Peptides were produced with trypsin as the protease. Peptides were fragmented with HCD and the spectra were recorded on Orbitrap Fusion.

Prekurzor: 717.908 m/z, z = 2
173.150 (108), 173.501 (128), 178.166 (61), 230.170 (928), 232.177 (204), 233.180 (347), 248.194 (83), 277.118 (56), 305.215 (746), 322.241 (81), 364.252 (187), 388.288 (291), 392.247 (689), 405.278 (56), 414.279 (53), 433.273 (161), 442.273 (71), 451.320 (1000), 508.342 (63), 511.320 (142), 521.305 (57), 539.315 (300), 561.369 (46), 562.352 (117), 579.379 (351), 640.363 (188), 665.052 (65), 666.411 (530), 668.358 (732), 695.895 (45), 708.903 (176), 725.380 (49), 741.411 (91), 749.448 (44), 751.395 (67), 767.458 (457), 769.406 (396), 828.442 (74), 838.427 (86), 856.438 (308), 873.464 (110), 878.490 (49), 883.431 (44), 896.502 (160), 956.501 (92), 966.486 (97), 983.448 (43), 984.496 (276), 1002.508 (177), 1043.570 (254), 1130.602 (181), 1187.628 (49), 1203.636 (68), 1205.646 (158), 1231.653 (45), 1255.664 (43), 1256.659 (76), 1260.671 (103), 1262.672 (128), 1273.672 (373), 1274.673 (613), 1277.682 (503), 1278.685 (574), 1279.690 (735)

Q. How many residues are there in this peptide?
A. Peptide length = 7 residues.

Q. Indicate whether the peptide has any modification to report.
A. Yes, it is modified: a TMTpro tag on the N-terminus and a TMTpro tag on K7.

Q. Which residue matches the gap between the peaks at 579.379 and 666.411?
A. Measured gap 87.032 versus residue mass 87.032: a match to serine (S).

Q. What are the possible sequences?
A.
1. [+304.2071]-SFETSQK[+304.2071]: 0.99

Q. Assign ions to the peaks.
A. int(FE) at 277.118 | cleaved tag at 305.215 | a1 at 364.252 | b1 at 392.247 | y1 at 451.320 | a2 at 511.320 | b2-H2O at 521.305 | b2 at 539.315 | y2-H2O at 561.369 | y2-NH3 at 562.352 | y2 at 579.379 | a3 at 640.363 | y3 at 666.411 | b3 at 668.358 | prec-H2O²⁺ at 708.903 | a4 at 741.411 | y4-H2O at 749.448 | b4-H2O at 751.395 | y4 at 767.458 | b4 at 769.406 | a5 at 828.442 | b5-H2O at 838.427 | b5 at 856.438 | y5-H2O at 878.490 | y5 at 896.502 | a6 at 956.501 | b6-H2O at 966.486 | b6 at 984.496 | y6 at 1043.570

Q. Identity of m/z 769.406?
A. mz=769.406; ion=b4; description=the first 4 residues (SFET), charge 1+